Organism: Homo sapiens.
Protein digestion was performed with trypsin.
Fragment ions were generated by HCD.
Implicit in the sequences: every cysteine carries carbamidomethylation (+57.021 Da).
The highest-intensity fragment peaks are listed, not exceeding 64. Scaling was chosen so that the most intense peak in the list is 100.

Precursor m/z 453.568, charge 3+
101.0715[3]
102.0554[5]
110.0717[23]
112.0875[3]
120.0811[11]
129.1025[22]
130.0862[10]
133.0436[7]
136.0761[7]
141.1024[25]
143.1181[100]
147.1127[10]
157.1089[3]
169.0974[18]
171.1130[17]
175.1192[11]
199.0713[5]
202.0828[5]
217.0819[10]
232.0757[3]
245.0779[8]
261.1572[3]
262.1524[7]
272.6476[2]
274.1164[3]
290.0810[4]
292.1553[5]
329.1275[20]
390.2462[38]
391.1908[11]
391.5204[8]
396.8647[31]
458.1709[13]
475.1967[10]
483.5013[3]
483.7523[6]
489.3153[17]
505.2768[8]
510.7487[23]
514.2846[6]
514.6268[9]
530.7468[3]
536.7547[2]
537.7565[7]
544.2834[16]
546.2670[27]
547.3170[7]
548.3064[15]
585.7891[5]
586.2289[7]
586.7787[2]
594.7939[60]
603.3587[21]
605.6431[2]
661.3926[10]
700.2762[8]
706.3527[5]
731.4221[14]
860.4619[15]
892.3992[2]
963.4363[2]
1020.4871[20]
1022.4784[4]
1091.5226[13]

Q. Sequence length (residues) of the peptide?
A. Residues: 12.

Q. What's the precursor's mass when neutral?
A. 1357.682 Da [(m/z − 1.00728) × 3].

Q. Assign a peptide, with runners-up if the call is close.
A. GIPACEQNVSRK
Confidence: near certain
Could also be: none in contention

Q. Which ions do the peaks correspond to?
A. 143.1181: a(2), 594.7939: y(10)^2, 390.2462: y(3), 396.8647: y(10)^3, 546.2670: y(9)^2, 141.1024: internal PA-CO, 510.7487: y(8)^2, 129.1025: y(1)-H2O, 603.3587: y(5), 1020.4871: y(8), 329.1275: internal PAC, 169.0974: internal PA, 489.3153: y(4), 171.1130: b(2), 860.4619: y(7), 731.4221: y(6), 458.1709: internal PACE, 1091.5226: y(9), 147.1127: y(1), 130.0862: y(1)-NH3, 700.2762: internal PACEQN, 133.0436: immonium C(cam), 537.7565: y(9)-NH3^2, 586.2289: internal PACEQ, 102.0554: immonium E, 585.7891: y(10)-H2O^2, 290.0810: internal CE, 101.0715: immonium Q, 232.0757: internal AC, 112.0875: immonium R-NH3